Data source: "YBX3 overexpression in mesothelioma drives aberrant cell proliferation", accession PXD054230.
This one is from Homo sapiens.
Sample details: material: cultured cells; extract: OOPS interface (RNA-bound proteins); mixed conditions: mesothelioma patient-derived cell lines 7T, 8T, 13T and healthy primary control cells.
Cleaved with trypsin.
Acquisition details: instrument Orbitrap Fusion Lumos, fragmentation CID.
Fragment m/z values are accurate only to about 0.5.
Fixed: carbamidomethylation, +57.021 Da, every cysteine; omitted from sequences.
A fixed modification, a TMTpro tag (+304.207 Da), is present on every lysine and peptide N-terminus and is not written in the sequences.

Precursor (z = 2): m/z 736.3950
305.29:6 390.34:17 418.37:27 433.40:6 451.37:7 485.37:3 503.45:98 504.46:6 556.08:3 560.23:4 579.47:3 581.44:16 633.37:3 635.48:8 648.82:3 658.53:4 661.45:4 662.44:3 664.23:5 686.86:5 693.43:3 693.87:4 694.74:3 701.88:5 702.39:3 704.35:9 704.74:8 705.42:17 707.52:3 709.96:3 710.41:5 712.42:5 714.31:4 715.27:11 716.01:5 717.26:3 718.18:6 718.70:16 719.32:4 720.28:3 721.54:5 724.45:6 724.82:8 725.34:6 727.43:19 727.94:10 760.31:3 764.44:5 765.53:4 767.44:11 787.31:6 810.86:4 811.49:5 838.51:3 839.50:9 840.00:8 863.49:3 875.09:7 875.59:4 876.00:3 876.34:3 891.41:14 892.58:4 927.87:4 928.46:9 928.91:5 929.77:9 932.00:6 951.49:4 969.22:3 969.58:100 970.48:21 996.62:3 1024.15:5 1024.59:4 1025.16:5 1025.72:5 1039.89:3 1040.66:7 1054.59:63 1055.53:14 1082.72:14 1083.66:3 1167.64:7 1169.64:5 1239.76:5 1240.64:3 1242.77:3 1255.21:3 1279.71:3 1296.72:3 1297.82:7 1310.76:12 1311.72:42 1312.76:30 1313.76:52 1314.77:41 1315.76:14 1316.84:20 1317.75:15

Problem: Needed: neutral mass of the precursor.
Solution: First m/z − 1.00728, then × 2: 1470.775 Da.

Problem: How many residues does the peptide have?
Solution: 9 residues in total.

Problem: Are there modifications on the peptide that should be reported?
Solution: No, none to report.

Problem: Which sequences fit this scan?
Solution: IYWSDLSQR [99%]

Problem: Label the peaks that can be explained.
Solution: 503.45 y4, 705.42 y6, 891.41 y7, 1054.59 y8, 418.37 b1, 581.44 b2, 767.44 b3, 969.58 b5, 1082.72 b6, 1169.64 b7, 1297.82 b8, 485.37 y4-18, 951.49 b5-18, 1279.71 b8-18, 390.34 a1 or y3, 727.43 precursor-18^2, 504.46 y4 iso1, 892.58 y7 iso1, 970.48 b5 iso1, 1055.53 y8 iso1, 1083.66 b6 iso1

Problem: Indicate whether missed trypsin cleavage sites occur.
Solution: No missed sites.

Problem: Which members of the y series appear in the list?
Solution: y4, y6, y7 and y8.

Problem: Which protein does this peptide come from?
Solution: Low-density lipoprotein receptor (LDLR, P01130), residues 441 to 449.